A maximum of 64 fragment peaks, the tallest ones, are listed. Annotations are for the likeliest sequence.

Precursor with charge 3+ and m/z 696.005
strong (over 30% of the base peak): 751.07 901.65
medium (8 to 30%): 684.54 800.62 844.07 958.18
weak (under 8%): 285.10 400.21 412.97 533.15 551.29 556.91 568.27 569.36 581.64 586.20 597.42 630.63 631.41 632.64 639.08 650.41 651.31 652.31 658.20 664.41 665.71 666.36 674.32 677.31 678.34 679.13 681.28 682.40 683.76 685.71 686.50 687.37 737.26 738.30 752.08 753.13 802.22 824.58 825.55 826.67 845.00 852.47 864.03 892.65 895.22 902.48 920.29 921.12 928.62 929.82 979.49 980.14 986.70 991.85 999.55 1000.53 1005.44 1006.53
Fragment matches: y5 650.41; y6 737.26; y7 852.47; y11++ 665.71; y13++ 751.07; y14++ 800.62; y15++ 844.07; y16++ 901.65; y17++ 958.18; y18++ 986.70; b3 285.10; b6 586.20
Peptide call: NGLDSVIGAMEFDSPQHLR
Estimated probability: 99%
Other contenders: none found
PTMs: none
Monoisotopic mass: 2084.9949 Da
Backbone bonds with an ion: 10 of 18
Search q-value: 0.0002
Residues whose order the peaks leave open: I7-G8, A9-F12, P15-R19

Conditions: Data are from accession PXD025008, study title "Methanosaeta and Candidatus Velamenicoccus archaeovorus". Metaproteomics of a methanogenic limonene-degrading enrichment culture containing Methanosaeta and the Omnitrophica (OP3) epibiont Candidatus Velamenicoccus archaeovorus, to study its predatory metabolism. Two replicate cultures were split by differential centrifugation into three cell fractions (10kS cells, 100S aggregates, 100S cells), each separated by SDS-PAGE into 10 gel slices. Experimental condition: run type: fraction series; organism: Methanosaeta and Candidatus Velamenicoccus archaeovorus (enrichment culture); material: cells; medium: methanogenic medium with limonene as carbon source; extract: 10 000 S pellet (10kS cells); fraction: gel slice 02. The enzyme used for digestion was trypsin. Which instrument and fragmentation? LTQ Orbitrap Velos and CID. Fragment masses are of low resolution, good to about 0.5 m/z.